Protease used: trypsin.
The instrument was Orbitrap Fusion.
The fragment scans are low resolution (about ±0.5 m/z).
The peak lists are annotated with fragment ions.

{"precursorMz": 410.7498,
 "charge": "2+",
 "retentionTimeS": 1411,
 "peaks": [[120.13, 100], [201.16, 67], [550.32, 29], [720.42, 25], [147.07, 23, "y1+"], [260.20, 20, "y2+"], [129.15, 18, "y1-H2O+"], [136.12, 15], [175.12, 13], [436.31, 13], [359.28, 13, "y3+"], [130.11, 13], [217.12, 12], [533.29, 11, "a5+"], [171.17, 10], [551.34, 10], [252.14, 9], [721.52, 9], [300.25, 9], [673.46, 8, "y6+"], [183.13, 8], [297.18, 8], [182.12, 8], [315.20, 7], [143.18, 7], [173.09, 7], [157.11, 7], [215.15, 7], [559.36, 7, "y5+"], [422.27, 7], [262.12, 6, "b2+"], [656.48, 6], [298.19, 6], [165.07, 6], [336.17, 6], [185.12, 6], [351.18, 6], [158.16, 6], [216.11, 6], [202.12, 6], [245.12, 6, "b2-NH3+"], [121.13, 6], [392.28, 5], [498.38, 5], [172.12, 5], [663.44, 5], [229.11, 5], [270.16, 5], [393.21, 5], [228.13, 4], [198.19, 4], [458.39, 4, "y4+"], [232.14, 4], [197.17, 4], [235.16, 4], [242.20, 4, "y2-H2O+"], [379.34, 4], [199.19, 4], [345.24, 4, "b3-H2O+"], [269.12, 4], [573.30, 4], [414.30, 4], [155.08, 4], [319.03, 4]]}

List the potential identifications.
FNTVVLK (confidence 0.99)

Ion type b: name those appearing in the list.
b2.

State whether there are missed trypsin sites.
No, none.

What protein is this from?
Large ribosomal subunit protein uL23 (rplW, P57589), residues 27 to 33.

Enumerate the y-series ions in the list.
y1, y2, y3, y4, y5 and y6.